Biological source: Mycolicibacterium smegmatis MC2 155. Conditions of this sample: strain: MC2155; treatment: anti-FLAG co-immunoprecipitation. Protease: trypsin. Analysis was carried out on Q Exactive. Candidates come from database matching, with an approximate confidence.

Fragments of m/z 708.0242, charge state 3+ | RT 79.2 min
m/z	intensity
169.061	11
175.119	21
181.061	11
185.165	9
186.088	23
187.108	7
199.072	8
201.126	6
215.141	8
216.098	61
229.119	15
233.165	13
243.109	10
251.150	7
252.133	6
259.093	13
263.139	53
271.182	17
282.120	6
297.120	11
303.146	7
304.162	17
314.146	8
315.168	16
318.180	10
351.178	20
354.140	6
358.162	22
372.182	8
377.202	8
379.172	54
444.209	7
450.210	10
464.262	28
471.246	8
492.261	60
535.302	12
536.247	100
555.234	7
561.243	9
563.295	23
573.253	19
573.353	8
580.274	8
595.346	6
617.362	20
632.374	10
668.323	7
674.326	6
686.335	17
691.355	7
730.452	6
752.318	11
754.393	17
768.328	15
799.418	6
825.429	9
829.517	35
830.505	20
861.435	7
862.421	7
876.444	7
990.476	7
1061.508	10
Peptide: SQVEEIIGQGQQAPSGHIPF
Assignment confidence: 90%
Other contenders: n/a
PTMs: none
Theoretical neutral mass: 2121.0491 Da
Precursor mass error: +0.8 ppm
Explained intensity: 33%
Bonds covered: 9 of 19
Source protein: ATP-dependent Clp protease ATP-binding subunit ClpC1 (clpC1, A0R574)
Protein's organism: Mycolicibacterium smegmatis
Precursor neutral mass: 2121.051 Da
Stretches of unproven order: S1-Q2, G8-Q12, P14-I18, P19-F20
Ion assignments: 263.139 (y2+), 754.393 (y7+), 825.429 (y8+), 216.098 (b2+), 315.168 (b3+), 444.209 (b4+), 573.253 (b5+), 686.335 (b6+), 799.418 (b7+), 199.072 (b2-NH3+), 555.234 (b5-H2O+), 668.323 (b6-H2O+), 243.109 (GQG internal), 282.120 (SGH internal), 314.146 (QGQ internal), 358.162 (VEE internal), 379.172 (PSGH internal), 471.246 (VEEI internal)